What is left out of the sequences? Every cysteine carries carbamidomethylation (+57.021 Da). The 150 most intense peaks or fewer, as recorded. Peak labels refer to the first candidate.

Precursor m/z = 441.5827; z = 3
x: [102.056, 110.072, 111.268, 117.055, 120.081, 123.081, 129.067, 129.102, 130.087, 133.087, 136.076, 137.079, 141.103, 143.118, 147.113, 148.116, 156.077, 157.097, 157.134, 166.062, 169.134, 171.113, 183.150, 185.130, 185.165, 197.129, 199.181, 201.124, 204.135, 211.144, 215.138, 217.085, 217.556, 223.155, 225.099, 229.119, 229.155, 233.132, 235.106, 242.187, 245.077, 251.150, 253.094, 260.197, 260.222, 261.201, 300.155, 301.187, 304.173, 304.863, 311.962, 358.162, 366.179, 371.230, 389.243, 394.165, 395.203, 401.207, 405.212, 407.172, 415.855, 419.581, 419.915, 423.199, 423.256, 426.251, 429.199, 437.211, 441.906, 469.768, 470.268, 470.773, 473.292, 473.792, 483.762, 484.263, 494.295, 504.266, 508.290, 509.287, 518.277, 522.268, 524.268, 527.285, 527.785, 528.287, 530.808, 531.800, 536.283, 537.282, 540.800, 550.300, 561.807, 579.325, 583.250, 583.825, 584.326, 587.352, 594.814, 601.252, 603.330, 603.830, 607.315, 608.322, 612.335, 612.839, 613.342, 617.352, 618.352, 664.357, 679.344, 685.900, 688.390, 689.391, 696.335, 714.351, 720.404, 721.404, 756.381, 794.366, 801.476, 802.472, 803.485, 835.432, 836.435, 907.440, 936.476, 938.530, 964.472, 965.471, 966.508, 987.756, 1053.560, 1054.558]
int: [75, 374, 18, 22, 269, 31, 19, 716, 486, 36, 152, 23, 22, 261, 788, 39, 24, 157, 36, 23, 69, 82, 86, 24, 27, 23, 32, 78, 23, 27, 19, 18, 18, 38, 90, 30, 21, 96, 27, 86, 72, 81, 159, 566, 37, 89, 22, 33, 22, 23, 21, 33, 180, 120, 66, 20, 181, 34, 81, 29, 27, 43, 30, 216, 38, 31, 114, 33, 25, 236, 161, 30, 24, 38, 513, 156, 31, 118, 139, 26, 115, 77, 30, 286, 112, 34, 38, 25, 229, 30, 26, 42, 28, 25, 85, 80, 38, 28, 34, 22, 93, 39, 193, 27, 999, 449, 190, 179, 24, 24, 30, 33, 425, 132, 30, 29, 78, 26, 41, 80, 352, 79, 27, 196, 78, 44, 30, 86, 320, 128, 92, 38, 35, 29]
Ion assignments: 612.335 = y11++; 147.113 = y1+; 129.102 = a2+; 260.197 = y2+; 130.087 = y1-NH3+; 612.839 = y11++ 13C; 688.390 = y6+; 110.072 = immonium H; 801.476 = y7+; 527.285 = y9++; 143.118 = internal GI-CO; 469.768 = y8++; 423.199 = internal GIDH; 613.342 = y11++ 13C2; 366.179 = internal IDH; 617.352 = y5+; 470.268 = y8++ 13C; 253.094 = internal DH; 157.097 = b2+; 689.391 = y6+ 13C; 371.230 = y3-H2O+; 504.266 = y4+; 518.277 = y9-H2O++; 429.199 = internal ALDE; 527.785 = y9++ 13C; 603.330 = y11-H2O++; 225.099 = internal DH-CO; 261.201 = y2+ 13C; 242.187 = a3+; 938.530 = y8+; 171.113 = internal GI; 251.150 = internal HL; 583.825 = y10++; 802.472 = y7+ 13C; 201.124 = internal ID-CO; 522.268 = b5+; 102.056 = immonium E; 245.077 = internal DE; 389.243 = y3+; 148.116 = y1+ 13C; 603.830 = y11-H2O++ 13C; 223.155 = internal HL-CO; 584.326 = y10++ 13C; 157.134 = internal LA-CO; 1053.560 = y9+; 528.287 = y9++ 13C2; 437.211 = internal DHLA; 358.162 = internal LDE; 229.119 = internal ID; 470.773 = y8++ 13C2; 1054.558 = y9+ 13C; 618.352 = y5+ 13C; 185.130 = internal LA; 300.155 = internal ALD
First choice: VGIDHLALDEIK
Confidence in the match: very high, 99%
Molecular formula: C59H99N15O19
Precursor error: +1.6 ppm
Share of listed intensity explained: 66%
Protein: Glyoxylate reductase/hydroxypyruvate reductase (GRHPR, Q9UBQ7)
Protein's organism: Homo sapiens
Observed mass: 1321.726 Da

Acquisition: Sample origin: Homo sapiens. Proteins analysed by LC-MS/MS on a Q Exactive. Conditions of this sample: method: Q Exactive, LC-MS/MS. Fragmentation: HCD.